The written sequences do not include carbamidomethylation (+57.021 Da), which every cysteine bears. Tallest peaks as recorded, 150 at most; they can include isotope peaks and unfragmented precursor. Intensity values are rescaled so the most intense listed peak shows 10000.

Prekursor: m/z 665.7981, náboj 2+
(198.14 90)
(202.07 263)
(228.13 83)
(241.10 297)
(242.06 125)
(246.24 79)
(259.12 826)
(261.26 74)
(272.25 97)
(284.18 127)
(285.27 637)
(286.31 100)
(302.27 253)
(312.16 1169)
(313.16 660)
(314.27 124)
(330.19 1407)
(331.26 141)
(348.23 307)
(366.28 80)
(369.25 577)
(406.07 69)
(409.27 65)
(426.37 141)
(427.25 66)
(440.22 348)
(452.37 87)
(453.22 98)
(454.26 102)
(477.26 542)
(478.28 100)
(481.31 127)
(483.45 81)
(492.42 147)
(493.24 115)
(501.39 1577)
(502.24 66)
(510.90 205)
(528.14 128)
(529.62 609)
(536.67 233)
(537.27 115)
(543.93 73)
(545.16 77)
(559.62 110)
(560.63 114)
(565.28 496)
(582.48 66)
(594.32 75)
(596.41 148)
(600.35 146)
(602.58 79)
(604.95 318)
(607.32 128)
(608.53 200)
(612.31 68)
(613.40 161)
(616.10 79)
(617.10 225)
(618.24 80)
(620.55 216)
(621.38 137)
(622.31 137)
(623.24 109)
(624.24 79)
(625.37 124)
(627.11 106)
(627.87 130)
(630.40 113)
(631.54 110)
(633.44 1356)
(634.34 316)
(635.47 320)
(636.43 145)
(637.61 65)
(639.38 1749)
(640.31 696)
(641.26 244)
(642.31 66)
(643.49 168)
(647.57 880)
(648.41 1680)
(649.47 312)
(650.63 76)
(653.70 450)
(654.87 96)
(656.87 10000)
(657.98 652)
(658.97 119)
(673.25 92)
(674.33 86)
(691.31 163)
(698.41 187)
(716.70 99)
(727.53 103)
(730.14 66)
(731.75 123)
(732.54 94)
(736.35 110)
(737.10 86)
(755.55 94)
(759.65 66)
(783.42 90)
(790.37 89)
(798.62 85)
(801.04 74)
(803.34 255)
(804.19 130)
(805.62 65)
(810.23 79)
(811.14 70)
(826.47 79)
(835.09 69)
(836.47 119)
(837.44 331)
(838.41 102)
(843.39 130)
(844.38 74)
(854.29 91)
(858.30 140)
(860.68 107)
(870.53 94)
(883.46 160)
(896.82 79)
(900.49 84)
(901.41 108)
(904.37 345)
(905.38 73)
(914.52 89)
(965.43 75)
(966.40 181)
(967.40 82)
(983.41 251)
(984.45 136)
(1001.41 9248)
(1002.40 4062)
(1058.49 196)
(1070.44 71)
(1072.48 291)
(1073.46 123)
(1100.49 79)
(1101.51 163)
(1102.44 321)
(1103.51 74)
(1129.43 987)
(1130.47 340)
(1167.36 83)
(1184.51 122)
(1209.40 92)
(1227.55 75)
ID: SNGAPTYYESNK [0.99]
Modifications: none
Elemental formula: C57H83N15O22
Share of listed intensity explained: 61%
Bonds covered: 8 of 11
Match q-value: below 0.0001
Protein: Dual oxidase maturation factor 1 (CGI_10023211, K1R7Y4)
Taxon: Magallana gigas
Precursor neutral mass: 1329.582 Da
Peak identities: 202.07 b2, 241.10 b3-H2O, 259.12 b3, 302.27 a4, 312.16 b4-H2O, 330.19 b4, 348.23 y3, 477.26 y4, 478.28 y4 isotope, 501.39 y8(2+), 565.28 y10(2+), 640.31 y5, 641.26 y5 isotope, 656.87 parent-H2O(2+), 803.34 y6, 804.19 y6 isotope, 837.44 b8-NH3, 838.41 b8-NH3 isotope, 904.37 y7, 905.38 y7 isotope, 983.41 b9, 984.45 b9 isotope, 1001.41 y8, 1002.40 y8 isotope, 1072.48 y9, 1073.46 y9 isotope, 1129.43 y10, 1130.47 y10 isotope

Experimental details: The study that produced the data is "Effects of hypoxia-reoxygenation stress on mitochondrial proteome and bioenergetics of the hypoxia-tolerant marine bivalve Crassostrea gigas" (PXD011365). The sample under study is from Magallana gigas. Sample details: material: gill mitochondria; extract: phosphoprotein-enriched mitochondrial proteins. Digestion protease: trypsin. Fragments were measured at unit resolution, so match them within 0.5 m/z.